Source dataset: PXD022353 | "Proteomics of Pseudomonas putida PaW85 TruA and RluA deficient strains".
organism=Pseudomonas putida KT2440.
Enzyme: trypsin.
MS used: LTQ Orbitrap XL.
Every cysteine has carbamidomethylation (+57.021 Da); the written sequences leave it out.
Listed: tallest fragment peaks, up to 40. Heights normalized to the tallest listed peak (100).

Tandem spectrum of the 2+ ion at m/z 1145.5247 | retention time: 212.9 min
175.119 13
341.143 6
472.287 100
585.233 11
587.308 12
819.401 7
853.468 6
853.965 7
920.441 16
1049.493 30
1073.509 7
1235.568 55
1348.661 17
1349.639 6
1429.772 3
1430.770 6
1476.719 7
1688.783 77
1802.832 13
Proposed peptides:
  GLGEMNPDQLWETTMDPTVR (confident, 99%)
Calculated monoisotopic mass: 2289.0406 Da | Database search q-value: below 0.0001 | Protein match: DNA gyrase subunit B (gyrB, P13364) | Position in protein: 743-762 | Species: Pseudomonas putida | Order not shown by the fragments: G1-M5, P7-D8, T14-M15, P17-V19
Fragment annotation: 175.119 y1+ | 472.287 y4+ | 587.308 y5+ | 819.401 y7+ | 920.441 y8+ | 1049.493 y9+ | 1235.568 y10+ | 1348.661 y11+ | 1476.719 y12+ | 1688.783 y14+ | 1802.832 y15+ | 585.233 b6-NH3+ | 341.143 int PDQ